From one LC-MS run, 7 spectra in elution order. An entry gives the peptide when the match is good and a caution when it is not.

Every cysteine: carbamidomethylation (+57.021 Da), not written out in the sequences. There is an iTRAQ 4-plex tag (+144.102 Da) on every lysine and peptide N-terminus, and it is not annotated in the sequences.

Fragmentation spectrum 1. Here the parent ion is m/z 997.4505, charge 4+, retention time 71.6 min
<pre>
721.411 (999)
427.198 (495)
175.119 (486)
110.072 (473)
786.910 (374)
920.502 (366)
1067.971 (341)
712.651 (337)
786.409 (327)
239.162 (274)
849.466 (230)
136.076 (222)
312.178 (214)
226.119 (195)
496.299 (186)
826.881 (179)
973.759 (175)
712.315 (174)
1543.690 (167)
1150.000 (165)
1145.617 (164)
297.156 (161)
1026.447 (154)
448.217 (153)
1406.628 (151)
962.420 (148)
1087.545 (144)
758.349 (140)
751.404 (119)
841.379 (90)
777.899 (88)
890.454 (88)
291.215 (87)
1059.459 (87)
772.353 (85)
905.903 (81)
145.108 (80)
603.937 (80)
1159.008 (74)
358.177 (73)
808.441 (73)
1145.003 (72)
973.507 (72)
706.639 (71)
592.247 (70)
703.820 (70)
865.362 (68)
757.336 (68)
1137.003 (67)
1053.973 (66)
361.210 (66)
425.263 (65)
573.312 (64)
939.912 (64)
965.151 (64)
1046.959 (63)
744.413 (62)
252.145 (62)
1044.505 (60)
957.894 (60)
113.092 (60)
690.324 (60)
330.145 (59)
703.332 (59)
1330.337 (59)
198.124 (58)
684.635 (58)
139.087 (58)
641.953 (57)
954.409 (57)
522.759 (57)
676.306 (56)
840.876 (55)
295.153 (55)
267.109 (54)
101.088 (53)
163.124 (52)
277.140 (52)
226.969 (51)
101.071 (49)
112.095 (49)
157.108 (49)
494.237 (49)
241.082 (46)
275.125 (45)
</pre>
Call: SSEPVREDSSGMHHENQTYPPYS(ph)PQAQPQAIHR with an M+2 precursor
Match confidence: 85%
Other candidates: SSEPVREDSSGMHHENQT(ph)YPPYSPQAQPQAIHR with an M+2 precursor [10%]
The doubt is over which residue is modified.
Protein's organism: Mus musculus | Measured neutral mass: 3985.773 Da (M+2 peak)
Fragment matches for the first candidate: 101.071 (Q immonium), 110.072 (H immonium), 136.076 (Y immonium), 145.108 (intact tag), 157.108 (y1-18), 175.119 (y1), 198.124 (int PQ-28), 226.119 (int PQ), 267.109 (int HE), 275.125 (int HH), 295.153 (y2-17), 297.156 (int PQA), 312.178 (y2), 358.177 (int YPP), 361.210 (y6^2), 425.263 (y3), 448.217 (b3), 496.299 (y4), 522.759 (b8^2), 573.312 (y10^2), 603.937 (b15^3), 641.953 (b16^3), 684.635 (b17^3), 703.820 (b12^2), 721.411 (y6), 772.353 (b13^2), 786.409 (y14-98^2), 786.910 (y14-98^2 iso1), 826.881 (y14-17^2), 840.876 (b14^2), 841.379 (b14^2 iso1), 849.466 (y7), 920.502 (y8), 962.420 (b16^2), 1026.447 (b17^2), 1044.505 (b8), 1067.971 (b18-18^2), 1145.617 (y10), 1150.000 (b19-17^2), 1406.628 (b12), 1543.690 (b13)

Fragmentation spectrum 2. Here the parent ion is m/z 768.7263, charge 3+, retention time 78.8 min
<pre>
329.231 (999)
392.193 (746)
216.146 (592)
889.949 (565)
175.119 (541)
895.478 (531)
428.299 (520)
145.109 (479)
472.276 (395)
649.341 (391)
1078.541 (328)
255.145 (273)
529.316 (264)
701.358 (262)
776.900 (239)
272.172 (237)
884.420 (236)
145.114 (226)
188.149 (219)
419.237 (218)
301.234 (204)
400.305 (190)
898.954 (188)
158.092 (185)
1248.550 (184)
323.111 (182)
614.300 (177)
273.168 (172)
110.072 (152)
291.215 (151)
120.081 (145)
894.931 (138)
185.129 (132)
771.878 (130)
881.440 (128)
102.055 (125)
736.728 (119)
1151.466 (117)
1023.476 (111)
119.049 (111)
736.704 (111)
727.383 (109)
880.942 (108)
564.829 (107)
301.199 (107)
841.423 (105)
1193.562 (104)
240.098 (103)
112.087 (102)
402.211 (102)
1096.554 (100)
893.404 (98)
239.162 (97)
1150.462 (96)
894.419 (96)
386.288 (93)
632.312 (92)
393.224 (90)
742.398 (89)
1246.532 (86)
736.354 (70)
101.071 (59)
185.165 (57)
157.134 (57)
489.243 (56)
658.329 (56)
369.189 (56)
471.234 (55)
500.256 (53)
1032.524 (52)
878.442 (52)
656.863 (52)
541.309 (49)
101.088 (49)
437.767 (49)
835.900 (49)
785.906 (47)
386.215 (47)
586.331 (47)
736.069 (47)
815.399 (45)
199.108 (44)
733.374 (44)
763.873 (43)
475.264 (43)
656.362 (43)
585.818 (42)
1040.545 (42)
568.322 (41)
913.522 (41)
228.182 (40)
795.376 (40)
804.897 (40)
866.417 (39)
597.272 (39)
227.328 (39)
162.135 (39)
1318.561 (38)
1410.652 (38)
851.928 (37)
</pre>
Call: AIVPES(ph)KN(deam)GGSPALNNNPR
Match confidence: 90%
Protein's organism: Mus musculus | Measured neutral mass: 2303.157 Da
Fragment matches: 102.055 (E immonium), 112.087 (R-17 immonium), 145.109 (intact tag), 157.134 (int AL-28), 158.092 (y1-17), 175.119 (y1), 185.129 (int AL), 188.149 (a1), 216.146 (b1), 255.145 (y2-17), 272.172 (y2), 301.234 (a2), 329.231 (b2), 369.189 (y3-17), 386.215 (y3), 400.305 (a3), 428.299 (b3), 500.256 (y4), 597.272 (y5-17), 614.300 (y5), 656.362 (b11-98^2), 656.863 (b11-98^2 iso1), 727.383 (y6), 736.069 (precursor-98^3), 742.398 (y13^2), 776.900 (y14-98^2), 841.423 (y15-98^2), 878.442 (y8-17), 889.949 (y16-98^2), 895.478 (y8), 1078.541 (y11-18), 1096.554 (y11), 1193.562 (y12-18)

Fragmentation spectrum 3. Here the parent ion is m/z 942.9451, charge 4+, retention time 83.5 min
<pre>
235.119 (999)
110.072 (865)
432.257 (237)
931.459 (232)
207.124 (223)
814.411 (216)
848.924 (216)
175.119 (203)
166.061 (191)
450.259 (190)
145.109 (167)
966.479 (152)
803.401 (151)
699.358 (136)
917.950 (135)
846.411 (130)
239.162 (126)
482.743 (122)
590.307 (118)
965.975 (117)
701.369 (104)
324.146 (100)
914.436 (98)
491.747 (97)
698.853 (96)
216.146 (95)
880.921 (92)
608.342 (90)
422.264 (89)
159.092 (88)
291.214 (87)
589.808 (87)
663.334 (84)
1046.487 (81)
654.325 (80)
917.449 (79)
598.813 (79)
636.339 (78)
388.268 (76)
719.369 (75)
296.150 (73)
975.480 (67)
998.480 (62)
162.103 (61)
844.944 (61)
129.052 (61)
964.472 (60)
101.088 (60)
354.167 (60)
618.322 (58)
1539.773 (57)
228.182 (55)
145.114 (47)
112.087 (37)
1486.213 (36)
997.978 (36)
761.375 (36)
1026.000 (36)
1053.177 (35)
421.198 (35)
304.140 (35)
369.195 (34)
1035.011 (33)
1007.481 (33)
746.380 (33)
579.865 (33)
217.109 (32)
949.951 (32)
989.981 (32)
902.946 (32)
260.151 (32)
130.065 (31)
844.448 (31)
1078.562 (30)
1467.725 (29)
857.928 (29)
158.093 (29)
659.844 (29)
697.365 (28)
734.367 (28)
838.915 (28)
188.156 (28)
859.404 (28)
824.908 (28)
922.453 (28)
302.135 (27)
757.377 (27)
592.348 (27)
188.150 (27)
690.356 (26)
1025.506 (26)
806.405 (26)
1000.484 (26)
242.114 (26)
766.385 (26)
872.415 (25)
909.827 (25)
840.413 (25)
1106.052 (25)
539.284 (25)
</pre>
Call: APHWTSASLTEAAAHPHS(ph)PEM(ox)KDQGGAGEGLSR with an M+1 precursor
Match confidence: 99%
Protein's organism: Mus musculus | Measured neutral mass: 3767.751 Da (M+1 peak)
Fragment matches: 110.072 (H immonium), 112.087 (R-17 immonium), 145.109 (intact tag), 158.093 (y1-17), 159.092 (W immonium), 175.119 (y1), 188.150 (a1), 207.124 (int PH-28), 216.146 (b1), 235.119 (int PH), 296.150 (int HW-28), 302.135 (int TEA), 324.146 (int HW), 369.195 (b5^2), 421.198 (int PHW), 422.264 (a3), 432.257 (y4), 450.259 (b3), 482.743 (b8-18^2), 491.747 (b8^2), 539.284 (b9-18^2), 589.808 (b10-18^2), 590.307 (b10-18^2 iso1), 598.813 (b10^2), 608.342 (a4), 618.322 (y6), 636.339 (b4), 654.325 (b11-18^2), 659.844 (y12^2), 663.334 (b11^2), 698.853 (b12^2), 699.358 (b12^2 iso1), 719.369 (b5-18), 734.367 (b13^2), 746.380 (y8), 803.401 (y9), 806.405 (b6-18), 814.411 (y15-64^2), 846.411 (y15^2), 880.921 (y16-98^2), 914.436 (y10-17), 931.459 (y10), 964.472 (b8-18), 989.981 (b18-98^2), 997.978 (y18-98^2), 998.480 (y18-98^2 iso1), 1046.487 (y11), 1467.725 (b13)

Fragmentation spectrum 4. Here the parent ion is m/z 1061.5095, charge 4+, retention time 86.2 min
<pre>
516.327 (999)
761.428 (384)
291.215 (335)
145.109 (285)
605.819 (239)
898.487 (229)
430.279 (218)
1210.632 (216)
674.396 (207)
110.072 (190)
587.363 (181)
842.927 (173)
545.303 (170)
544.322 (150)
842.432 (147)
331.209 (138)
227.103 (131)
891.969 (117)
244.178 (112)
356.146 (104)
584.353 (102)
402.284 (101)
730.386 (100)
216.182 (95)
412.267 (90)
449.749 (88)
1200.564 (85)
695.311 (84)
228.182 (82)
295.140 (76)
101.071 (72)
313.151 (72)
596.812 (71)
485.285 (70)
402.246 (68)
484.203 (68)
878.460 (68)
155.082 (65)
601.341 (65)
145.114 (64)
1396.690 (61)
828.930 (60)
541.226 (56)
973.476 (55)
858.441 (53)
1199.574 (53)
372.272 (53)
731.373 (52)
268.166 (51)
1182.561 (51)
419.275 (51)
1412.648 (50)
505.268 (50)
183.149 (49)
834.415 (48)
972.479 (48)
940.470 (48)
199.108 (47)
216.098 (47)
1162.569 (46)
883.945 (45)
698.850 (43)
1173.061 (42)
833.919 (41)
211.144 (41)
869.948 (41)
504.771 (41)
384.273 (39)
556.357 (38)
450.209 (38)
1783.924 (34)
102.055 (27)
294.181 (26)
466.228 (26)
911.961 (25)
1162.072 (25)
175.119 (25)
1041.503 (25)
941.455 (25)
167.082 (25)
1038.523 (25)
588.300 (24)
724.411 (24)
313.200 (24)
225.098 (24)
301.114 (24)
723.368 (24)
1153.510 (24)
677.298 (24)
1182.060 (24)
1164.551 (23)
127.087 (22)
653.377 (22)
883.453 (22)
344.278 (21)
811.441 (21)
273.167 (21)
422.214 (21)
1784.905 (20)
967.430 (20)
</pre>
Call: VSVNGEQNS(ph)ASPDKVPEEQGPLTN(deam)GEPSQHSSAPQK
Match confidence: 90%
Protein's organism: Mus musculus | Measured neutral mass: 4242.009 Da
Fragment matches: 101.071 (Q immonium), 102.055 (E immonium), 110.072 (H immonium), 127.087 (int GP-28), 145.109 (intact tag), 155.082 (int GP), 183.149 (int PL-28), 199.108 (int PE-28), 211.144 (int PL), 216.098 (int SQ), 216.182 (a1), 225.098 (int HS), 227.103 (int PE), 244.178 (b1), 268.166 (int GPL), 291.215 (y1), 294.181 (y4^2), 295.140 (int PSQ-18), 301.114 (int NGE), 313.151 (int PSQ), 313.200 (b2-18), 331.209 (b2), 344.278 (int KV-28), 356.146 (int PEE), 372.272 (int KV), 402.246 (y2-17), 402.284 (a3), 412.267 (b3-18), 419.275 (y2), 430.279 (b3), 449.749 (y7^2), 450.209 (int PSQH), 484.203 (int PEEQ), 485.285 (int PDK), 504.771 (y8-18^2), 505.268 (y8-17^2), 516.327 (y3), 541.226 (int PEEQG), 544.322 (b4), 584.353 (int PDKV), 587.363 (y4), 596.812 (y10-18^2), 601.341 (b5), 605.819 (y10^2), 674.396 (y5), 698.850 (y12^2), 730.386 (b6), 761.428 (y6), 842.432 (b14-98^2), 842.927 (b14-98^2 iso1), 858.441 (b7), 891.969 (b15-98^2), 898.487 (y7), 911.961 (y16^2), 940.470 (y17^2), 972.479 (b8), 973.476 (b8 iso1), 1041.503 (b9-98), 1162.072 (b20-98^2), 1162.569 (b20-98^2 iso1), 1173.061 (y21-18^2), 1182.060 (y21^2), 1182.561 (b19^2), 1199.574 (b11-98), 1210.632 (y10), 1396.690 (y12)

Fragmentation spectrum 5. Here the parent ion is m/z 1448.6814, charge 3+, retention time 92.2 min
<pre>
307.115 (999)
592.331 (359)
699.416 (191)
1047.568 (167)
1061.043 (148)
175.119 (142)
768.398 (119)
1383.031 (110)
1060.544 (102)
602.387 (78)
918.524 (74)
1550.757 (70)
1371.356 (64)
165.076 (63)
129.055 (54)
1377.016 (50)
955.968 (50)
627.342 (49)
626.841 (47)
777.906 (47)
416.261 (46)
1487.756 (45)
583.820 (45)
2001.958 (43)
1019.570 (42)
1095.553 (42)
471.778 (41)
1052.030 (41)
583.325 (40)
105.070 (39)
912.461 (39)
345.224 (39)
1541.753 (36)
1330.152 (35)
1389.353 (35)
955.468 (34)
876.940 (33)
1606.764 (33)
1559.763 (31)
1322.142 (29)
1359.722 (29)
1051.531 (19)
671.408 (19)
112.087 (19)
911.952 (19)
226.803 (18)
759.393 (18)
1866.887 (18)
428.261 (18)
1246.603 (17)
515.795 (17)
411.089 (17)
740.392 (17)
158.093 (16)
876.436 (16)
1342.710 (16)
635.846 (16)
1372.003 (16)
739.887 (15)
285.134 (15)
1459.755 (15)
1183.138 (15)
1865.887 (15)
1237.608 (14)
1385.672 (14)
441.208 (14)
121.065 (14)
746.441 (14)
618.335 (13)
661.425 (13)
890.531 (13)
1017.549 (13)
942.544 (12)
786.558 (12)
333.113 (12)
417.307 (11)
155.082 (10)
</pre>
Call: KANSTQEPSQQPASSGAS(ph)PLSASEGPES(ph)PGSSRPSVAGLR with an M+2 precursor
Match confidence: 60%
Other candidates: KANSTQEPSQQPAS(ph)SGASPLSASEGPES(ph)PGSSRPSVAGLR with an M+2 precursor [10%]; KANSTQEPSQQPASS(ph)GASPLSASEGPES(ph)PGSSRPSVAGLR with an M+2 precursor [10%]; KANSTQEPSQQPASSGAS(ph)PLSASEGPESPGS(ph)SRPSVAGLR with an M+2 precursor [10%]
The doubt is over which residue is modified.
Protein's organism: Mus musculus | Measured neutral mass: 4343.022 Da (M+2 peak)
Fragment matches for the first candidate: 112.087 (R-17 immonium), 155.082 (int GP), 158.093 (y1-17), 175.119 (y1), 345.224 (y3), 416.261 (y4), 417.307 (b1), 428.261 (y8^2), 441.208 (int PSQQ), 471.778 (y9^2), 583.325 (y12-18^2), 583.820 (y12-17^2), 592.331 (y12^2), 602.387 (b3), 626.841 (y13-98^2), 627.342 (y13-98^2 iso1), 671.408 (b4-18), 699.416 (y7), 739.887 (y15-98^2), 740.392 (y15-98^2 iso1), 768.398 (y16-98^2), 876.436 (y18-98^2), 876.940 (y18-98^2 iso1), 890.531 (a6), 911.952 (y19-98^2), 912.461 (y19-98^2 iso1), 918.524 (b6), 942.544 (y9), 955.468 (y20-98^2), 955.968 (y20-98^2 iso1), 1019.570 (a7), 1047.568 (b7), 1060.544 (y22-98^2), 1061.043 (y22-98^2 iso1), 1359.722 (b10)

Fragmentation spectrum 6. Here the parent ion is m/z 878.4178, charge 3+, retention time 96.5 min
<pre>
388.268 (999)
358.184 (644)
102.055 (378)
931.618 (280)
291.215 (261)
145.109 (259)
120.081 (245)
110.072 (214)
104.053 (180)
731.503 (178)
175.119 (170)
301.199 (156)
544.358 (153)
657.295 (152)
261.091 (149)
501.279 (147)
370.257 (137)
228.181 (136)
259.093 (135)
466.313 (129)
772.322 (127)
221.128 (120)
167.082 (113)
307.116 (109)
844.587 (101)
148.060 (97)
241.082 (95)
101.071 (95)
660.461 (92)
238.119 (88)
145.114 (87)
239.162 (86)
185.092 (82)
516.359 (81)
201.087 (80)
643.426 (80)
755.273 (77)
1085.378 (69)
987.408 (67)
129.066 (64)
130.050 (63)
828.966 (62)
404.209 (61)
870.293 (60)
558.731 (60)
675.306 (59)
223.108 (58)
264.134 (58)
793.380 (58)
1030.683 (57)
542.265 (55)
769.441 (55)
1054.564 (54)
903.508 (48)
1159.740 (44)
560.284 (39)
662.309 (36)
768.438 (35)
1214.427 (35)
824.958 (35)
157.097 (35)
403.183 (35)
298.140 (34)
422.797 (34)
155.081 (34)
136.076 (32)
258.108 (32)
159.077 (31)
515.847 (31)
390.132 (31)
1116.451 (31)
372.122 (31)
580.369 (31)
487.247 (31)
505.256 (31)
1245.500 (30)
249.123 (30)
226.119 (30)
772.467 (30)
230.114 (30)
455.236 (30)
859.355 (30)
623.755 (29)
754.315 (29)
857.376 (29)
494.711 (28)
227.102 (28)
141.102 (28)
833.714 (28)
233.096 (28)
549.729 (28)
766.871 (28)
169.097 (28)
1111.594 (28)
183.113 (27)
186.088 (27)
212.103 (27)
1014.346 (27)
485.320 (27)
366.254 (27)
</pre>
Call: SGSPSDN(deam)S(ph)GAEEMEVSLAKPK
Match confidence: 90%
Protein's organism: Mus musculus | Measured neutral mass: 2632.232 Da
Fragment matches: 101.071 (int GA-28), 102.055 (E immonium), 104.053 (M immonium), 129.066 (int GA), 145.109 (intact tag), 157.097 (int SP-28), 167.082 (int SP-18), 185.092 (int SP), 201.087 (int AE), 233.096 (int EM-28), 241.082 (int EE-18), 258.108 (int GAE), 259.093 (int EE), 261.091 (int EM), 291.215 (y1), 358.184 (b3-18), 366.254 (y4^2), 370.257 (y2-18), 372.122 (int EEM-18), 388.268 (y2), 390.132 (int EEM), 422.797 (y5^2), 455.236 (b4-18), 466.313 (y6^2), 515.847 (y7^2), 542.265 (b5-18), 544.358 (int SLAK), 560.284 (b5), 580.369 (y8^2), 657.295 (b6-18), 660.461 (y3), 675.306 (b6), 731.503 (y4), 772.322 (b7-18), 844.587 (y5), 859.355 (b8-98), 931.618 (y6), 987.408 (b10-98), 1014.346 (b9), 1030.683 (y7), 1116.451 (b11-98), 1159.740 (y8), 1214.427 (b11), 1245.500 (b12-98)

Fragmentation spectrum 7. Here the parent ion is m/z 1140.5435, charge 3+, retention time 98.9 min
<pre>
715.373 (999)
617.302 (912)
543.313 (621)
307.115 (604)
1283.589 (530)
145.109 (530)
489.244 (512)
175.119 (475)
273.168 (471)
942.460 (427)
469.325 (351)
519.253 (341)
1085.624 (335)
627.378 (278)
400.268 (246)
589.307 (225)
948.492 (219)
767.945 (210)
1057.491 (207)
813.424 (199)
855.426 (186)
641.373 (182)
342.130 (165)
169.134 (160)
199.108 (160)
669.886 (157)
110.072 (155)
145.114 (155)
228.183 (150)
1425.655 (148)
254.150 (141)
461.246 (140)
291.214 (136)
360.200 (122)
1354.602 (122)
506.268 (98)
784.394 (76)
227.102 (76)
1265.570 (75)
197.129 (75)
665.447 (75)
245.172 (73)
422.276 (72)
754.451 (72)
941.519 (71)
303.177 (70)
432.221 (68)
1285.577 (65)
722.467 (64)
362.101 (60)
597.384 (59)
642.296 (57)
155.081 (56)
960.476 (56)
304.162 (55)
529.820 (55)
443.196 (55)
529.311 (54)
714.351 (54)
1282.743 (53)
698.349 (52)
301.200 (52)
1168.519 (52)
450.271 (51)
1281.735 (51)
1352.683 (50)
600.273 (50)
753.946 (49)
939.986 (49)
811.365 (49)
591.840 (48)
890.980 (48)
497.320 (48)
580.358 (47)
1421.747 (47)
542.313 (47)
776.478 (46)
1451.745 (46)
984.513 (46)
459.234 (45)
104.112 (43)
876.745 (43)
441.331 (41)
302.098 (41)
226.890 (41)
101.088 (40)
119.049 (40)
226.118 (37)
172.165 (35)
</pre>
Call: QSEQPVKPVGPVMDDAAPEDS(ph)ASPVSQQ(deam)R with an M+1 precursor
Match confidence: 55%
Other candidates: QSEQPVKPVGPVMDDAAPEDS(ph)ASPVSQ(deam)QR with an M+1 precursor [30%]
Measured neutral mass: 3418.609 Da (M+1 peak)
Fragment matches for the first candidate: 145.109 (intact tag), 155.081 (int GP), 169.134 (int PV-28), 175.119 (y1), 197.129 (int PV), 199.108 (int PE-28), 226.118 (int QP), 227.102 (int PE), 245.172 (a1), 254.150 (int PVG), 273.168 (b1), 302.098 (int DDA), 304.162 (y2), 342.130 (int PED), 360.200 (b2), 362.101 (int MDD), 432.221 (y3), 443.196 (int PVMD), 450.271 (int PVGPV), 461.246 (a3), 469.325 (int PVK), 489.244 (b3), 519.253 (y4), 543.313 (b7^2), 589.307 (a4), 591.840 (b8^2), 597.384 (int QPVK), 600.273 (b4-17), 617.302 (b4), 641.373 (b9^2), 642.296 (y12-98^2), 665.447 (int PVKPV), 669.886 (b10^2), 698.349 (y6-17), 714.351 (b5), 715.373 (y6), 722.467 (int PVKPVG), 767.945 (b12^2), 784.394 (y7-18), 813.424 (b6), 855.426 (y8-18), 890.980 (b14^2), 939.986 (b15-17^2), 942.460 (y9-98), 948.492 (b15^2), 1057.491 (y10-98), 1085.624 (b7), 1281.735 (b9), 1282.743 (b9 iso1), 1283.589 (y12-98), 1352.683 (y25-98^2), 1425.655 (y14-98)

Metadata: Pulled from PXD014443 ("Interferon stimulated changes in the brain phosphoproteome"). The sample was taken from Mus musculus. The study asks how type I interferon (IFN-α) changes protein phosphorylation in the brain. Primary mouse microglia and astrocytes were treated with IFN-α for 0, 5, 15 and 30 min, and cerebella of transgenic GIFN39 mice with brain-targeted IFN-α production were compared with wild-type mice. Conditions were multiplexed with isobaric labels, and peptides were split into phospho-enriched and non-phosphorylated populations with HILIC fractionation. Urea/thiourea lysis, reduction/alkylation, trypsin digestion, 4-plex iTRAQ labelling, phosphopeptide enrichment into single, multi and non-phosphorylated pools, offline HILIC fractionation (10 fractions), DDA on Q Exactive Plus. Sample details: material: primary astrocytes; extract: singly phosphorylated peptides; fraction: 2. The sample was digested using trypsin.